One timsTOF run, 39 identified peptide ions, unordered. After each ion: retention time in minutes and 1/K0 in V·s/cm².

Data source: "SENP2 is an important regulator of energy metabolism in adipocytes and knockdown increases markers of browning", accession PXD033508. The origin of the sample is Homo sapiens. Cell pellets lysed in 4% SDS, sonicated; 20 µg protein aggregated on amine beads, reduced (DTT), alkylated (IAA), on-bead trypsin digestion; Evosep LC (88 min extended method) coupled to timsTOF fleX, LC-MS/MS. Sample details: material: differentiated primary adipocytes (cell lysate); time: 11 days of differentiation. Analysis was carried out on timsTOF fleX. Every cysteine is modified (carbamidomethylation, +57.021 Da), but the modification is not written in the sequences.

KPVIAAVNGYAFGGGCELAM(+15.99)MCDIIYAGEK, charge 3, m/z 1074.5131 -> 1/K0 1.058, RT 71.2 min
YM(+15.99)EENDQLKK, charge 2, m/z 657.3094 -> 1/K0 0.907, RT 4.8 min
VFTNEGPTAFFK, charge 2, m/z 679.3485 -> 1/K0 0.922, RT 45.5 min
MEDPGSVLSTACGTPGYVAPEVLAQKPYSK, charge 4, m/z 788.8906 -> 1/K0 1.041, RT 48.0 min
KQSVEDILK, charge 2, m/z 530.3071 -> 1/K0 0.872, RT 14.3 min
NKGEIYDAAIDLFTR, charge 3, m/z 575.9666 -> 1/K0 0.781, RT 58.6 min
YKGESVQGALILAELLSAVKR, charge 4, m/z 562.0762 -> 1/K0 0.811, RT 78.9 min
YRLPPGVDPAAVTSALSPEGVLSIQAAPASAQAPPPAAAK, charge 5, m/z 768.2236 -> 1/K0 1.024, RT 63.7 min
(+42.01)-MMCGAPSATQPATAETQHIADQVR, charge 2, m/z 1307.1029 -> 1/K0 1.302, RT 39.5 min
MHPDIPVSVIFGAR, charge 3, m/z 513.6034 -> 1/K0 0.757, RT 52.7 min
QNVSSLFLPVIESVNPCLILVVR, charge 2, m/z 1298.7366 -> 1/K0 1.358, RT 80.7 min
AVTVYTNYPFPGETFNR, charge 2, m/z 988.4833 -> 1/K0 1.140, RT 48.1 min
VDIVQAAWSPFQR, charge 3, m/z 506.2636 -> 1/K0 0.773, RT 57.7 min
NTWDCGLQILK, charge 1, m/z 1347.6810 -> 1/K0 1.546, RT 48.4 min
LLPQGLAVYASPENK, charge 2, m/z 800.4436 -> 1/K0 1.107, RT 41.0 min
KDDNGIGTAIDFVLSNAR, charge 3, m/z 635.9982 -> 1/K0 0.868, RT 74.9 min
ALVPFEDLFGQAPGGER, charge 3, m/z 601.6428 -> 1/K0 0.820, RT 71.9 min
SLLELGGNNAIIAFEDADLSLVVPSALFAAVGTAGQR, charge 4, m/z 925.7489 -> 1/K0 1.147, RT 81.2 min
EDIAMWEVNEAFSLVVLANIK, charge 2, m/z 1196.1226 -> 1/K0 1.290, RT 81.2 min
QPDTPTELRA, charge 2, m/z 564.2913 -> 1/K0 0.849, RT 10.8 min
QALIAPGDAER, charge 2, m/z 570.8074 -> 1/K0 0.892, RT 12.0 min
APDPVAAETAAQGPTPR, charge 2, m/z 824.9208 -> 1/K0 1.010, RT 14.3 min
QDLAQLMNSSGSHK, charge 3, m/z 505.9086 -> 1/K0 0.781, RT 23.5 min
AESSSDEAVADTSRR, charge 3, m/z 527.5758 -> 1/K0 0.798, RT 5.0 min
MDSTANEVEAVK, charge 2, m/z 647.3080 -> 1/K0 0.910, RT 8.3 min
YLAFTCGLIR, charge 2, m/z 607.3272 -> 1/K0 0.902, RT 50.6 min
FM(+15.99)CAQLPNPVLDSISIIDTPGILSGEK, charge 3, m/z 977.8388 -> 1/K0 1.032, RT 79.9 min
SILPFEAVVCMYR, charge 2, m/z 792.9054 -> 1/K0 1.014, RT 76.5 min
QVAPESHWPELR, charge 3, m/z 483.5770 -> 1/K0 0.812, RT 25.8 min
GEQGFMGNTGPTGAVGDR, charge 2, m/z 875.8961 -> 1/K0 1.040, RT 21.7 min
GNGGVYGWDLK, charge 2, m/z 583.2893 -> 1/K0 0.880, RT 34.7 min
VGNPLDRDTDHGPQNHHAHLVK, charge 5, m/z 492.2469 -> 1/K0 0.788, RT 5.9 min
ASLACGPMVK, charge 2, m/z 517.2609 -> 1/K0 0.820, RT 12.4 min
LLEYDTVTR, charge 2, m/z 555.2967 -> 1/K0 0.868, RT 21.0 min
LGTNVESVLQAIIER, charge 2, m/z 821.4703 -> 1/K0 1.109, RT 79.9 min
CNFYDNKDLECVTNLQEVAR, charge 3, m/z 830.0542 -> 1/K0 0.942, RT 44.1 min
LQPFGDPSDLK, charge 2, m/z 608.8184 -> 1/K0 0.902, RT 31.3 min
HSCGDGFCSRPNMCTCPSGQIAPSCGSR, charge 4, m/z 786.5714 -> 1/K0 0.834, RT 15.3 min
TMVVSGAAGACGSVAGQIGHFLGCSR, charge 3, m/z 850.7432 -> 1/K0 1.109, RT 55.0 min